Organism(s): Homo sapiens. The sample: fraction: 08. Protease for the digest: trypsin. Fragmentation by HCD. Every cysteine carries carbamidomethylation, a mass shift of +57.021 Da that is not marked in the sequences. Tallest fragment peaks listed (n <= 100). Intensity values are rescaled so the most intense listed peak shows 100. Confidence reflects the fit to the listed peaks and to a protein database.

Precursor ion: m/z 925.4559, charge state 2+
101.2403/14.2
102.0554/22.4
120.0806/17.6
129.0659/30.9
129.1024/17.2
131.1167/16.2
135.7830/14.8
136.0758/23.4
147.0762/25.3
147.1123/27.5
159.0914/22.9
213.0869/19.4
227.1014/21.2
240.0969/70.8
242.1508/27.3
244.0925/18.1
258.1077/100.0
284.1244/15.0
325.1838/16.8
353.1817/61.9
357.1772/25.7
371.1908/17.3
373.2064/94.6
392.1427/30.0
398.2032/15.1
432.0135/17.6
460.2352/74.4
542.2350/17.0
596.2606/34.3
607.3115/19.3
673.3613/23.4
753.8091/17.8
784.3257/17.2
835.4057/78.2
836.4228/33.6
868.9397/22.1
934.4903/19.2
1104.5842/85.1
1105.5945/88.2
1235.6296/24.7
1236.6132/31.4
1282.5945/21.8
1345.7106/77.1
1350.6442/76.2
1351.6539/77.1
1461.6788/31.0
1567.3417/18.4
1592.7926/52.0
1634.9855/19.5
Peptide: EQLQDMGLVDLFSPEK picked at isotope +1 (90%)
PTMs: none
Molecular formula: C81H129N19O28S
Theoretical neutral mass: 1847.8975 Da
Bonds covered: 11 of 15
Taxon: Homo sapiens
Stretches of unproven order: E1-Q2, G7-L8, D10-L11, P14-E15
Peak identities:
ion	m/z
y1	147.1123
y3	373.2064
y4	460.2352
y5	607.3115
y7	835.4057
y8	934.4903
y10	1104.5842
y11	1235.6296
y12	1350.6442
b2	258.1077
b3	371.1908
y1-18	129.1024
y13-17	1461.6788
b2-18	240.0969
b3-18	353.1817
b5-18	596.2606
b7-18	784.3257
a1	102.0554
internal PE	227.1014
internal QL	242.1508
internal QD	244.0925
internal LQD	357.1772
imm. F	120.0806
y10 13C	1105.5945
y12 13C	1351.6539